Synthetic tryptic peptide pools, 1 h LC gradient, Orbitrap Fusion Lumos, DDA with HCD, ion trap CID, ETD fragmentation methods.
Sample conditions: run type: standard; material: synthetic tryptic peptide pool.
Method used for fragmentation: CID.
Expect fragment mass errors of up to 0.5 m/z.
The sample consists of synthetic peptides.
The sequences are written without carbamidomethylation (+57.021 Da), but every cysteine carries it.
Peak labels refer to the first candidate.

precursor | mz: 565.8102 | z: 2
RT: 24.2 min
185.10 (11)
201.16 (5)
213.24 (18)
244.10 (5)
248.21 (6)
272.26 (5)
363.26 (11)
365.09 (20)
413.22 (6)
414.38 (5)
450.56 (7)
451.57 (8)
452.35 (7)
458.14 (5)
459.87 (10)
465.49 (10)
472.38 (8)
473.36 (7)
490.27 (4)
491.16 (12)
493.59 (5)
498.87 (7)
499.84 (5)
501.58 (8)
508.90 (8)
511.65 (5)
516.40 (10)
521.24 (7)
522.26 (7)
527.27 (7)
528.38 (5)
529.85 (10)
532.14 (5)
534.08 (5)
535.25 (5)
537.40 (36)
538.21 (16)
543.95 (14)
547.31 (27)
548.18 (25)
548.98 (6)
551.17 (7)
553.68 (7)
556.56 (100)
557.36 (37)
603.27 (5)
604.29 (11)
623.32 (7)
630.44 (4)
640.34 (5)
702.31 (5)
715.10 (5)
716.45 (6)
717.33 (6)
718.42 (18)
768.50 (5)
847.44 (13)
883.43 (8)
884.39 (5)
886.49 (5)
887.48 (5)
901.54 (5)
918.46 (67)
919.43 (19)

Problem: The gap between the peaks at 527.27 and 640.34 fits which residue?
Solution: Observed 113.07, residue mass 113.08, matched to leucine or isoleucine (L/I).

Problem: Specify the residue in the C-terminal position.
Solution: That is lysine (K).

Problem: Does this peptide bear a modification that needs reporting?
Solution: No, there is none to report.

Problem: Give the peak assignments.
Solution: y2 248.21 | y3 363.26 | y4 491.16 | y5 604.29 | y6 718.42 | y7 847.44 | y8 918.46 | y8++ 459.87 | y9++ 516.40 | b2 213.24 | b4 413.22 | b5 527.27 | b6 640.34 | b7 768.50 | b8 883.43 | b6-NH3 623.32 | a2 185.10 | precursor-H2O++ 556.56 | b8 isotope 884.39 | y8 isotope 919.43

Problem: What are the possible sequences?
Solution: VLAENIQDTK
Confidence: high